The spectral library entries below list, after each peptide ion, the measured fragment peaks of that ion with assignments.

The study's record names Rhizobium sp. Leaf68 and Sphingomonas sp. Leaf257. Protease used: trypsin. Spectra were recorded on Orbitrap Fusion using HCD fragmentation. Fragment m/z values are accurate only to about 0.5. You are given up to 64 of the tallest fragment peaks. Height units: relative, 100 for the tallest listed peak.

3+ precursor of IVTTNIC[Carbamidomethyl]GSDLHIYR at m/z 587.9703
130.12	4	?
133.13	4	?
157.11	4	y1-H2O
175.15	15	y1
185.24	100	a2
186.17	6	?
200.20	19	?
201.19	5	?
203.15	8	?
213.22	33	b2
216.15	12	?
228.17	7	?
284.15	3	?
294.63	7	?
299.14	10	?
314.31	5	b3
317.18	16	?
329.22	5	?
338.21	22	y2
351.31	11	y5 2+
397.26	3	b4-H2O
402.25	10	?
420.18	4	?
430.29	8	b8 2+
451.34	20	y3
452.32	5	?
480.94	12	y8 2+
496.62	4	?
505.42	8	?
511.31	5	b5-H2O
512.33	3	?
529.50	4	?
533.20	3	?
538.37	3	?
544.39	4	?
551.72	5	?
552.43	14	?
560.89	47	y9 2+
582.11	7	?
617.46	17	y10 2+
622.43	4	?
657.45	3	?
665.75	4	?
674.47	17	y11 2+
701.44	15	y5
702.48	4	y5 M+1
708.44	4	?
716.33	4	?
724.97	12	y12 2+
730.36	4	?
744.58	4	?
757.65	6	?
758.59	3	?
766.61	7	?
775.54	21	y13 2+
780.56	4	?
816.50	11	y6
903.50	8	y7
904.51	3	y7 M+1
960.52	37	y8
961.47	11	y8 M+1
1103.50	3	y9-NH3
1120.57	22	y9
1121.54	7	y9 M+1
Estimated probability: 0.99

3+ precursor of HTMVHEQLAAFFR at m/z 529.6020
110.25	10	?
120.07	6	imm F
129.04	23	?
129.98	5	?
143.14	34	?
171.02	15	?
175.14	17	y1
185.11	7	?
199.13	8	?
201.08	6	?
227.11	10	?
239.11	5	b2
258.13	14	?
276.11	5	?
294.50	5	?
303.46	6	?
326.15	6	?
359.24	9	b6-H2O 2+
368.15	5	?
371.14	5	?
376.95	7	?
389.30	12	?
409.41	6	?
410.41	5	?
418.05	6	?
421.39	5	?
423.25	11	?
432.23	14	b7 2+
469.31	16	y3
479.77	6	b8-H2O 2+
488.28	14	?
502.34	11	?
517.78	8	?
520.82	8	?
523.93	16	prec-H2O 3+
540.27	7	y4
559.82	12	y9 2+ or b10 2+
573.44	21	?
586.25	5	?
588.36	5	b5-H2O
601.46	8	?
602.30	11	?
608.15	6	?
608.92	6	?
611.34	17	y5
643.09	5	?
651.60	34	?
652.50	14	?
688.43	33	?
699.14	8	?
701.67	7	?
708.19	100	?
708.98	28	?
716.59	5	?
724.38	15	y6
725.53	7	?
729.53	7	?
733.37	14	?
735.30	5	b6
746.44	8	?
757.83	5	?
801.49	16	?
832.43	13	?
852.52	6	y7
Estimated probability: 0.99

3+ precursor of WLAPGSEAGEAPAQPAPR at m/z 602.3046
120.16	9	?
129.11	9	?
130.08	7	?
133.04	6	?
141.15	8	?
159.06	8	?
169.10	13	?
171.07	7	?
175.06	10	y1
185.18	8	?
186.18	11	?
187.15	11	?
188.13	11	?
216.06	17	?
220.72	10	y4 2+
240.09	7	?
255.12	13	y2-NH3
258.09	7	?
269.11	7	?
272.21	27	y2
275.75	10	?
297.14	25	?
300.17	21	b2
301.18	6	?
353.27	6	b3-H2O
368.79	46	y7 2+
371.18	23	b3
404.26	10	y8 2+
424.28	9	?
440.26	80	y4
441.20	19	y4 M+1
442.13	7	?
486.42	10	?
487.18	10	?
551.32	7	y5-NH3
568.29	14	y5
593.50	8	?
628.34	18	?
629.31	7	?
639.35	20	y6
640.28	8	y6 M+1
648.34	7	?
660.43	10	y14-H2O 2+
673.46	8	?
699.32	18	?
700.28	6	?
712.43	8	?
713.37	9	a7
715.48	7	?
717.69	9	?
718.54	6	?
736.49	100	y7
737.47	31	y7 M+1
741.41	10	b7
807.49	16	y8
808.56	21	?
812.37	7	b8
846.54	13	?
862.49	7	?
869.45	7	b9
917.53	12	?
988.62	9	?
993.55	8	y10
998.43	8	b10
Estimated probability: 0.99

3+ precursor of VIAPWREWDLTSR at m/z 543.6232
130.07	1	?
141.16	2	?
157.03	2	?
158.02	1	?
159.05	1	?
175.13	5	y1
184.49	1	?
185.14	44	a2
186.10	2	?
213.15	22	b2
214.25	2	?
245.15	1	?
262.11	2	?
284.22	4	b3
363.23	3	?
364.24	1	?
435.87	4	?
443.40	1	?
449.27	22	y10 3+
450.10	1	?
458.35	1	?
476.31	24	y4
477.33	2	y4 M+1
492.27	1	?
511.27	1	?
531.83	4	y8 2+
533.59	1	?
591.35	4	y5
592.88	3	?
616.18	1	?
624.93	15	y9 2+ or b10-H2O 2+
630.03	2	?
664.65	6	?
665.44	2	?
673.50	76	y10 2+
687.13	1	?
691.43	1	?
700.08	13	y11-H2O 2+
700.86	3	?
708.87	100	y11 2+
709.48	48	?
765.37	14	y12 2+
765.98	7	?
773.30	1	?
777.47	3	y6
870.40	6	?
871.40	2	?
906.46	3	y7
941.47	13	?
942.49	3	?
1045.53	1	?
1054.55	1	?
Estimated probability: 0.99

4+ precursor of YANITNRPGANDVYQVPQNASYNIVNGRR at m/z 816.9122
136.10	30	imm Y
175.14	3	y1
200.14	8	?
207.11	20	a2
208.16	3	?
235.12	12	b2
292.15	6	?
349.15	19	b3
350.10	3	b3 M+1
391.27	3	?
434.25	7	?
462.30	4	b4
497.15	19	?
530.25	3	?
562.98	4	?
575.26	3	?
599.43	3	?
632.49	3	?
636.01	4	?
644.41	6	?
654.51	3	?
685.51	3	?
686.31	4	?
694.04	6	?
696.82	3	?
736.55	10	y19 3+
745.16	100	y13 2+
746.02	26	?
754.06	3	?
765.05	3	?
772.21	3	?
775.74	5	?
786.00	3	?
794.71	24	y14 2+
795.55	4	?
826.38	5	?
830.98	3	?
833.48	5	b7
850.00	5	?
858.63	19	y15 2+
859.52	5	?
863.69	6	?
896.26	3	?
901.91	21	?
903.08	3	?
920.73	3	?
929.79	9	?
935.48	84	y25 3+
936.26	19	?
940.20	29	y16 2+
941.19	10	?
967.44	3	?
969.57	3	b9-H2O
973.18	27	y26 3+
973.97	6	?
979.53	3	?
989.77	8	y17 2+
1005.45	13	?
1011.20	56	y27 3+
1012.02	15	?
1029.54	3	?
1034.92	16	y28 3+
1035.61	5	?
1038.41	7	?
Estimated probability: 0.99